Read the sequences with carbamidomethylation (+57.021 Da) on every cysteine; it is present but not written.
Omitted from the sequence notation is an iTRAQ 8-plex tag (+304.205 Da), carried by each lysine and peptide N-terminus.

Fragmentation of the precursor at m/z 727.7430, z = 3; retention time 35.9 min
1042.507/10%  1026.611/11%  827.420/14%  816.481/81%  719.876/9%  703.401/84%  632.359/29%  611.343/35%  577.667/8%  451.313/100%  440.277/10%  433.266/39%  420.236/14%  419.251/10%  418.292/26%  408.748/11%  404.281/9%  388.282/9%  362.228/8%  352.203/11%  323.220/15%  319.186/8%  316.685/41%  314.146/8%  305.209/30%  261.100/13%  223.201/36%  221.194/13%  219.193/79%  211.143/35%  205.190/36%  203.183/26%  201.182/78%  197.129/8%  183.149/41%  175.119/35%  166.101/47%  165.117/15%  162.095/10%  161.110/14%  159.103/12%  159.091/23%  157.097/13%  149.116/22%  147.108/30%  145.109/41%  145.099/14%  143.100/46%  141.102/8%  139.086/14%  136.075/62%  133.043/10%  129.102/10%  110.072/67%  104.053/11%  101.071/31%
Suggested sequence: QQAALPLLTNTDCK (99%)
Modifications: only the fixed ones | Chemical formula: C80[13C]14H161N25[15N]2O29S | Mass error: -0.6 ppm | Intensity explained: 31% | Cleavages seen: 9 of 13 | Organism: Ctenopharyngodon idella | Precursor neutral mass: 2180.207 Da | Termini: one end was not made by the enzyme
Fragment assignments: 451.313 [y(1)+] | 703.401 [b(4)+] | 816.481 [b(5)+] | 433.266 [b(1)+] | 611.343 [y(2)+] | 101.071 [imm. Q] | 305.209 [tag ion] | 632.359 [b(3)+] | 827.420 [y(4)+] | 1026.611 [b(7)+] | 1042.507 [y(6)+] | 133.043 [imm. C(cam)]

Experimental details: The sample analysed here came from Ctenopharyngodon idella. Proteolysis: trypsin. Analysis was carried out on Q Exactive.